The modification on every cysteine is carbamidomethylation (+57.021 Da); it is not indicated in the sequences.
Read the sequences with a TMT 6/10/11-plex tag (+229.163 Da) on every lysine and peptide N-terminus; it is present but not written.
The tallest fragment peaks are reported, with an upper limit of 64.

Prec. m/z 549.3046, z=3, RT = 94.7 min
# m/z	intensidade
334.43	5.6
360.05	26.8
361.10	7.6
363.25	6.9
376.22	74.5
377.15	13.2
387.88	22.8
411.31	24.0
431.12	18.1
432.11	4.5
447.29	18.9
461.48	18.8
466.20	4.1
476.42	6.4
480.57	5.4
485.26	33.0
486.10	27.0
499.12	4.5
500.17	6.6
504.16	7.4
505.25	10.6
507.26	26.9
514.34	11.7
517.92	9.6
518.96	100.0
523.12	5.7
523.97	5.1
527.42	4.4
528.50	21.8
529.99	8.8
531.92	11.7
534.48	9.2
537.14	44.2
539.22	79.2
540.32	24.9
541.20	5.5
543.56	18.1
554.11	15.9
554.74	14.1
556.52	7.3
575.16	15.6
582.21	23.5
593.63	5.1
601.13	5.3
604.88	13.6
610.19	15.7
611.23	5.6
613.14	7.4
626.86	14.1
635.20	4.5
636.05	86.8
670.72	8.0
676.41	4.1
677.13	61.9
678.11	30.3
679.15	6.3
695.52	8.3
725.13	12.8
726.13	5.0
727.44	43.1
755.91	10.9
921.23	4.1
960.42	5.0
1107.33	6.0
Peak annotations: 376.22 [y1 +K], 539.22 [y2 +Y], 610.19 [y3 +A], 725.13 [y4 +D], 363.25 [y4²⁺], 485.26 [y6²⁺ +PF], 514.34 [b4], 677.13 [b5 +Y], 387.88 [b6²⁺ +P], 921.23 [b7 +F], 461.48 [b7²⁺], 518.96 [b8²⁺ +D], 1107.33 [b9 +A], 554.11 [b9²⁺], 636.05 [b10²⁺ +Y], 626.86 [b10-H2O²⁺], 543.56 [parent-H2O³⁺], 377.15 [y1 isotope], 540.32 [y2 isotope], 611.23 [y3 isotope], 678.11 [b5 isotope], 726.13 [y4 isotope]
ID: VAGGYPFDAYK [confident, 99%]
Modified residues: only the fixed ones | Formula: C73[13C]8H118N14[15N]2O20 | Explained intensity: 56% | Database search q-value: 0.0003 | Protein match: Ubiquitin-like modifier-activating enzyme 6 (Uba6, Q8C7R4) | Protein's organism: Mus musculus | Observed mass: 1644.892 Da

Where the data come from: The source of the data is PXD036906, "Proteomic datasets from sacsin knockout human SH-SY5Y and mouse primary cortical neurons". Material from Mus musculus was analysed. Protease used: trypsin. The spectra were recorded with CID fragmentation. Fragment tolerance: 0.5 m/z.